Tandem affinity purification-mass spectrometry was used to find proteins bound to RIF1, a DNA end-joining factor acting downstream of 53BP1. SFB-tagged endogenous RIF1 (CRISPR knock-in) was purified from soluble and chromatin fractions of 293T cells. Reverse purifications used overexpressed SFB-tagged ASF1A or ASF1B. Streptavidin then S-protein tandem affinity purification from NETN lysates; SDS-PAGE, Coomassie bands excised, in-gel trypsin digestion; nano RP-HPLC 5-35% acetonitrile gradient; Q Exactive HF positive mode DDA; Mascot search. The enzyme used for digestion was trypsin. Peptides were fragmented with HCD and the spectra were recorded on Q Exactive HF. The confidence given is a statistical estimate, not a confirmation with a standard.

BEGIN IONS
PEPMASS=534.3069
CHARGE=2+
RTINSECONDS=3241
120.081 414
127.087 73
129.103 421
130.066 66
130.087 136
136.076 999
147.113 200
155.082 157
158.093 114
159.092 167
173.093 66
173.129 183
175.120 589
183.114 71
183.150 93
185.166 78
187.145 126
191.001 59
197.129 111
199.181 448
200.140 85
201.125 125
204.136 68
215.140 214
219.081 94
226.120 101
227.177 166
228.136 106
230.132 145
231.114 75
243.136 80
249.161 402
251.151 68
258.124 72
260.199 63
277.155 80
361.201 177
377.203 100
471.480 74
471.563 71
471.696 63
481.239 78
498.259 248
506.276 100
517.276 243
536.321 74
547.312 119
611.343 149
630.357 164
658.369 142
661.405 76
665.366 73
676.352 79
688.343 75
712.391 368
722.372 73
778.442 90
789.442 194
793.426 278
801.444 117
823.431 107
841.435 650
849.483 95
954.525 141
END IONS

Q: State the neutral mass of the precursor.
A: The expression (m/z − 1.00728) × 2 evaluates to 1066.599 Da.

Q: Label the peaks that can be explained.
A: 175.120 y1+, 361.201 y2+, 498.259 y3+, 611.343 y4+, 712.391 y5+, 841.435 y6+, 954.525 y7+, 227.177 b2+, 158.093 y1-NH3+, 823.431 y6-H2O+, 199.181 a2+, 481.239 int ETIH, 159.092 imm. W

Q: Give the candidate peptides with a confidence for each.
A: LLETIHWR
Confidence: 0.99
Competing matches: none found

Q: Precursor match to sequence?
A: The expected m/z is 534.3035, making the error +6.4 ppm.